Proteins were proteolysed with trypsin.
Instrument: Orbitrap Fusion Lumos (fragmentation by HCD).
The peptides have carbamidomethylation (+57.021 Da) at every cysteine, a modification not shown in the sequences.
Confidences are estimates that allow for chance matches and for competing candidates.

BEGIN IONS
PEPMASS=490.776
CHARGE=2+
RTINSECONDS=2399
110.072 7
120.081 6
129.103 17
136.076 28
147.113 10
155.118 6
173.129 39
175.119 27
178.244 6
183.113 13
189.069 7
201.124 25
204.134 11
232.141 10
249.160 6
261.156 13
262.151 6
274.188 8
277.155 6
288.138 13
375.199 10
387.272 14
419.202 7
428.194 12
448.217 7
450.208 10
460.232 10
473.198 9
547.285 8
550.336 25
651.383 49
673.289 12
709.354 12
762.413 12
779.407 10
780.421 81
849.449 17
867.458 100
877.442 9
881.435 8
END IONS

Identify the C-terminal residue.
Arginine [R].

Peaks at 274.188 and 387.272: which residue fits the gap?
The distance between the peaks is 113.084, which fits the residue mass of leucine or isoleucine (L/I), 113.084.

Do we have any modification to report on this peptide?
None to report.

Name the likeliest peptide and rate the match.
LSETYLVR - high, 99%

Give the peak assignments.
y1 175.119
y2 274.188
y3 387.272
y4 550.336
y5 651.383
y6 780.421
y7 867.458
b2 201.124
y6-H2O 762.413
y7-H2O 849.449
b2-H2O 183.113
a2 173.129
internal YL-CO 249.160
internal YL 277.155
immonium Y 136.076

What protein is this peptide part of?
O-methyltransferase, family 2 (Moth_1720, Q2RHR7), residues 89 to 96 (shared; other genes: 1).

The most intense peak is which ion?
The annotation at m/z 867.458 is y7, which stands for the last 7 residues (SETYLVR), charge 1+.

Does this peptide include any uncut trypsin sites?
No site was missed.

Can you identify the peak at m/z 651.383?
The ion observed at m/z 651.383 is y5. It represents the last 5 residues (TYLVR), charge 1+.